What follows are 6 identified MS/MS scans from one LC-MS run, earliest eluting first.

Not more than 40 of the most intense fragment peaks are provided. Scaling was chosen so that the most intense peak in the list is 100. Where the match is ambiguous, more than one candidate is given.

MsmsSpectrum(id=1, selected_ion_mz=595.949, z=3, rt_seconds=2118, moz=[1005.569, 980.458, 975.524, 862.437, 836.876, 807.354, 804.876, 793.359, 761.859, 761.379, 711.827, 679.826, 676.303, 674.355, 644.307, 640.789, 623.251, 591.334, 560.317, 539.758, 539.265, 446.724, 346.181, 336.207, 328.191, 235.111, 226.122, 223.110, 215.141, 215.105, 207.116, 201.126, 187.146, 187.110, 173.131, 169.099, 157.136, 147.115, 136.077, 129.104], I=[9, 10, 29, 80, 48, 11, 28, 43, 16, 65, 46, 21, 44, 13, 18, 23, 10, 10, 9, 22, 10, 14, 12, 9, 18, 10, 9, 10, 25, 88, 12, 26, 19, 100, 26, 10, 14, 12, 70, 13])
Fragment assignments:
- 136.077: Y immonium
- 173.131: a2+
- 201.126: b2+
- 346.181: b3-H2O+
- 446.724: y7++
- 539.758: y9++
- 640.789: y11++
- 644.307: y12-CH4SO++
- 676.303: y12++
- 679.826: y13-CH4SO++
- 711.827: y13++
- 793.359: y14++
- 804.876: y15-CH4SO++
- 836.876: y15++
Possible sequences:
  ISYAASDADLDEGM(ox)RR (good)

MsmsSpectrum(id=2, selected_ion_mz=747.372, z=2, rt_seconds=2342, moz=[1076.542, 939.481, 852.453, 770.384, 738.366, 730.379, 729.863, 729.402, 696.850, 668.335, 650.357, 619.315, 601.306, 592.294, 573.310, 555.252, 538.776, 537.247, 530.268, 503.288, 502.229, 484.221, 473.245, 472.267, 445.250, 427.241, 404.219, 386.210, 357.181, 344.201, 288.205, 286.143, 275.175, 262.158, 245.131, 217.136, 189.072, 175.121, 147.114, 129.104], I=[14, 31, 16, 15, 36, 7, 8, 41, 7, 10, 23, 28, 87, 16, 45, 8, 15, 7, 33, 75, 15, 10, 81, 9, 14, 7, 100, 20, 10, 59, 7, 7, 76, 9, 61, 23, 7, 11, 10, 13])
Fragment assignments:
- 175.121: y1+
- 530.268: y9-NH3++
- 537.247: b6-H2O+
- 538.776: y9++
- 592.294: y5+
- 668.335: y12++
- 696.850: y13++
- 738.366: precursor-H2O++
- 852.453: y7+
- 939.481: y8+
- 1076.542: y9+
Possible sequences:
  TGTGTHSLFGTQMR (firm)

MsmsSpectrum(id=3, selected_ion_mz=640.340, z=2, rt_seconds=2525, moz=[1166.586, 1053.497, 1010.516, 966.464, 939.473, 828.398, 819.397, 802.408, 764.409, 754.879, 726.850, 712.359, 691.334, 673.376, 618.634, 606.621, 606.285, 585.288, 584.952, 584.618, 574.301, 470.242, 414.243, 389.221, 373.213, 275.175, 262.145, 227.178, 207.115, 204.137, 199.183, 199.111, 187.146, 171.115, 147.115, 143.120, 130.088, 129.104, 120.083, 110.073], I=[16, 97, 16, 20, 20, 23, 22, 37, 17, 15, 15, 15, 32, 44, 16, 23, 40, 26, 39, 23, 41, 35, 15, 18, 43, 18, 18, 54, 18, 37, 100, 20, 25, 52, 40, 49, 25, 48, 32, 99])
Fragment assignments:
- 120.083: F immonium
- 129.104: y1-H2O+
- 130.088: y1-NH3+
- 147.115: y1+
- 199.183: a2+
- 227.178: b2+
- 262.145: y2+
- 691.334: y6+
- 819.397: y7+
- 966.464: y8+
- 1053.497: y9+
- 1166.586: y10+
Possible sequences:
  ILSFQSENVDK (firm)
Another precursor seems to contribute: TPM(ox)M(ox)WDIAHEVGQNAGK (3+, m/z 639.63): b2+ 199.111, y2+ 204.137, y3+ 275.175, y4+ 389.221, y6+ 574.301, y9+ 939.473, y10+ 1010.516

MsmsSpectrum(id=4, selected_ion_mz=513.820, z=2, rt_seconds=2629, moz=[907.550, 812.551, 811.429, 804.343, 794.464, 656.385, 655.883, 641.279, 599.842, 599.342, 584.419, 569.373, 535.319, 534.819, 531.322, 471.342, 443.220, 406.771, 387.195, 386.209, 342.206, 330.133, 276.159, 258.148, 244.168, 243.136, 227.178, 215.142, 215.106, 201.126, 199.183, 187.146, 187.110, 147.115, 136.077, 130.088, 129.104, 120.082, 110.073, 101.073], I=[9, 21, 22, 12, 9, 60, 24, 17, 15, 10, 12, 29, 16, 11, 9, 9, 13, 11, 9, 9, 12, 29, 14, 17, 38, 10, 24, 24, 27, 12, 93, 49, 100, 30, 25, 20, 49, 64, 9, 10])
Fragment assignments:
- 129.104: y1-H2O+
- 130.088: y1-NH3+
- 147.115: y1+
- 187.110: a2+
- 215.106: b2+
- 244.168: y2+
- 330.133: b3+
- 342.206: internal DLI
- 406.771: y7++
- 443.220: b4+
- 584.419: y5+
Possible sequences:
  DVDLIKVPK (firm)

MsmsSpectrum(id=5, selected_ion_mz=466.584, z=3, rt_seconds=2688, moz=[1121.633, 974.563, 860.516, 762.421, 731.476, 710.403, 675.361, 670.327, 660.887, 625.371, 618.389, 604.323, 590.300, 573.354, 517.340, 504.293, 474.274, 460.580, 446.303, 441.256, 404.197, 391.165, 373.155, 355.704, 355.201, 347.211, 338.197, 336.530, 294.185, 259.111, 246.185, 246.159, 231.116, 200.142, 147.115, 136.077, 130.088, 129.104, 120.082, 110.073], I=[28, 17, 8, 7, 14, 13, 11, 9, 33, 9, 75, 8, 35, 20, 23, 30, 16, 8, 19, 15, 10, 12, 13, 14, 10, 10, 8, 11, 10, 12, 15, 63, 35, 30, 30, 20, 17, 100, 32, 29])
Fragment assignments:
- 110.073: H immonium
- 120.082: F immonium
- 246.159: y2+
- 259.111: b2-NH3+
- 336.530: y9+++
- 355.704: y6++
- 373.155: b3-H2O+
- 391.165: b3+
- 404.197: b7-H2O++
- 460.580: precursor-H2O+++
- 474.274: y4+
- 504.293: y9++
- 670.327: b6-H2O+
- 710.403: y6+
Possible sequences:
  QFDPSLHVIDAR (good)

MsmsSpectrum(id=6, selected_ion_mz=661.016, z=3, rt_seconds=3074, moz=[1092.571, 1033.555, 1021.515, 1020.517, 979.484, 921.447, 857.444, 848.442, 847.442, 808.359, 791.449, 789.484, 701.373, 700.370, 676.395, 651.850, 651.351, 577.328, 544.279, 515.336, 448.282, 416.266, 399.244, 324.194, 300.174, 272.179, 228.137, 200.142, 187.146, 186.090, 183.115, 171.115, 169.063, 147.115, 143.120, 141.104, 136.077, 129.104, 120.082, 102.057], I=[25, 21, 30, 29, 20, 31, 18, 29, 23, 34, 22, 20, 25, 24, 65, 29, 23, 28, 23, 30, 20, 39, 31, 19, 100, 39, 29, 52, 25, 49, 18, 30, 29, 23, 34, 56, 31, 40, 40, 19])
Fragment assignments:
- 102.057: E immonium
- 129.104: y1-H2O+
- 136.077: Y immonium
- 147.115: y1+
- 169.063: b2-NH3+
- 186.090: b2+
- 448.282: y4+
- 577.328: y5+
- 676.395: y6+
- 789.484: y7+
- 1033.555: y9+
Possible sequences:
  GQYTKQELDEIVETSLK (good)

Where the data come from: The sample: material: bacterial cells; medium: meat simulation medium; time: exponential growth phase. Peptides were generated by digestion with trypsin. The instrument in this experiment was Q Exactive HF-X; ions were fragmented by HCD.